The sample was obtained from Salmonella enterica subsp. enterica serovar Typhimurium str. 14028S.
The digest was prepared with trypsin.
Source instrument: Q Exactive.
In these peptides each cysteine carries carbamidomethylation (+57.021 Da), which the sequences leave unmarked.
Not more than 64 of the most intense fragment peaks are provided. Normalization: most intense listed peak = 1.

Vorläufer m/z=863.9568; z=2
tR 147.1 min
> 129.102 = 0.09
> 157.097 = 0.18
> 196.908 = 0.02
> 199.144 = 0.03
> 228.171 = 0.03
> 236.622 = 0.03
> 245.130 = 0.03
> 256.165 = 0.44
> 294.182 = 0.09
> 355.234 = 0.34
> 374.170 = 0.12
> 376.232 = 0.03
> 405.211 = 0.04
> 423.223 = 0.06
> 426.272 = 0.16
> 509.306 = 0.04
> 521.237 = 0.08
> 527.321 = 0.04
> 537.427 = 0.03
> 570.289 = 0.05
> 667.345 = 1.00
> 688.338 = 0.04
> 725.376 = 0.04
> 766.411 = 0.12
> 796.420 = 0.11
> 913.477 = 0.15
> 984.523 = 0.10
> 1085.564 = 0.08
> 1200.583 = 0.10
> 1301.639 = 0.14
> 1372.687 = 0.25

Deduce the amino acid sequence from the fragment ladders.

The neutral mass calculated from the precursor m/z 863.9568 and charge 2+ is 1725.899 Da.

y series, C-terminal end first, starting from the mass of water plus a proton (19.018):
y2 294.182: +275.164 = a gap that could be F + K
y3 423.223: +129.041 = E
y4 570.289: +147.066 = F
y5 667.345: +97.056 = P
y6 766.411: +99.066 = V
y7 913.477: +147.066 = F
y8 984.523: +71.046 = A
y9 1085.564: +101.041 = T
y10 1200.583: +115.019 = D
y11 1301.639: +101.056 = T
y12 1372.687: +71.048 = A
Delta mass, final y ion to intact peptide (MH+): 354.22 = an unresolved gap

The b ladder begins at 1.007 (a proton) and is read from the N-terminus:
b? 157.097: +156.090 = a gap that could be R, or G + V
b? 256.165: +99.068 = V
b? 355.234: +99.069 = V
b? 426.272: +71.038 = A
b? 527.321: +101.049 = T

Result: {156.090}VVATDTAFVPFE{275.164}, incomplete where a mass is shown.

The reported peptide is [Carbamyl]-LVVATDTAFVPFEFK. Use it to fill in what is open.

156.090: [Carbamyl]-L, 156.090 by calculation
275.164: FK, 275.163 by calculation
The peptide's calculated mass is 1725.898 Da.

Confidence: 0.90
Peak identities:
667.345: y5+
256.165: b2+
355.234: b3+
1372.687: y12+
157.097: b1+
426.272: b4+
913.477: y7+
1301.639: y11+
766.411: y6+
374.170: internal PFE
796.420: b8-H2O+
984.523: y8+
1200.583: y10+
294.182: y2+
129.102: a1+
521.237: internal PFEF
1085.564: y9+
423.223: y3+
570.289: y4+
527.321: b5+
725.376: b7-H2O+
405.211: y3-H2O+
509.306: b5-H2O+
228.171: a2+
199.144: internal VV
245.130: internal PF